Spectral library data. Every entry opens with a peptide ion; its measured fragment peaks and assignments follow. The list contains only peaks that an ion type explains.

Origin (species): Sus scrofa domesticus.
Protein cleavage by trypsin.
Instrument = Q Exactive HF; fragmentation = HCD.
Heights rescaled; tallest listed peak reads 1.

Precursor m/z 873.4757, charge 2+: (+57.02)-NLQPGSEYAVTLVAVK
129.102/0.12 y1-H2O
136.076/0.09 imm(Y)
144.077/0.12 a1
147.113/0.08 y1
172.072/0.16 b1
197.129/0.05 int(TL-H2O)
201.123/0.04 int(VT)
214.155/0.04 int(LQ-CO)
215.139/0.05 int(TL)
242.150/0.06 int(LQ)
246.181/0.03 y2
257.161/1.00 a2
268.128/0.09 b2-NH3
285.156/0.52 b2
317.219/0.07 y3
371.157/0.07 int(PGSE)
396.189/0.16 b3-NH3
413.214/0.10 b3
416.288/0.05 y4
534.223/0.05 int(PGSEY)
605.254/0.10 int(PGSEYA)
630.419/0.10 y6
667.371/0.07 y13^2+
722.396/0.08 y14-H2O^2+
729.491/0.06 y7
800.525/0.08 y8
963.595/0.08 y9
1179.662/0.03 y11
1333.737/0.52 y13
1444.760/0.06 y14-NH3
Match confidence: highly likely, 85%

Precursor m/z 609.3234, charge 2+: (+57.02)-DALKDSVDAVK
86.097/0.15 imm(L/I)
129.103/0.68 y1-H2O
130.087/0.37 y1-NH3
143.118/0.05 int(AV-CO)
145.061/0.15 a1
147.113/0.59 y1
171.113/0.02 int(AV)
173.056/0.03 b1
187.071/0.02 int(DA)
216.098/0.84 a2
228.171/0.02 y2-H2O
242.187/0.09 int(LK)
244.093/1.00 b2
244.128/0.03 int(KD)
246.181/0.17 y2
284.125/0.02 int(DSV-H2O)
286.141/0.03 int(VDA)
302.135/0.02 int(DSV)
317.219/0.19 y3
357.177/0.10 b3
373.173/0.04 int(SVDA)
417.163/0.03 int(DSVD)
422.725/0.02 y8-NH3^2+
431.238/0.13 y8^2+
451.216/0.06 b8^2+
487.780/0.07 y9^2+
523.299/0.13 y10^2+
572.301/0.07 a5
582.291/0.02 b5-H2O
600.305/0.12 b5
618.348/0.11 y6
715.361/0.10 y7-H2O
733.373/0.35 y7
861.467/0.31 y8
901.426/0.10 b8
954.448/0.03 b9-H2O
972.458/0.04 b9
974.556/0.18 y9
Match confidence: highly likely, 90%

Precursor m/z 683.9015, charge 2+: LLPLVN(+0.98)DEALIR
158.092/0.02 y1-NH3
175.119/0.15 y1
183.149/0.91 int(LP-CO)
185.165/0.06 int(LV-CO)
199.181/0.31 a2
211.144/1.00 int(LP)
213.160/0.02 int(LV)
227.175/0.14 b2
271.177/0.02 y2-NH3
288.202/0.02 y2
310.212/0.16 int(PLV)
324.229/0.05 b3
401.287/0.02 y3
423.296/0.03 int(LPLV)
425.240/0.08 int(PLVN(+0.98))
431.141/0.03 int(N(+0.98)DEA)
465.748/0.03 y8^2+
472.324/0.08 y4
540.269/0.01 int(PLVN(+0.98)D)
561.814/0.01 y10-H2O^2+
570.817/0.34 y10^2+
601.367/0.20 y5
716.394/0.28 y6
814.396/0.05 y7-NH3
831.420/0.76 y7
912.470/0.03 y8-H2O
913.461/0.02 y8-NH3
930.489/0.77 y8
1043.575/0.20 y9
1140.626/0.22 y10
Match confidence: almost certain, 99%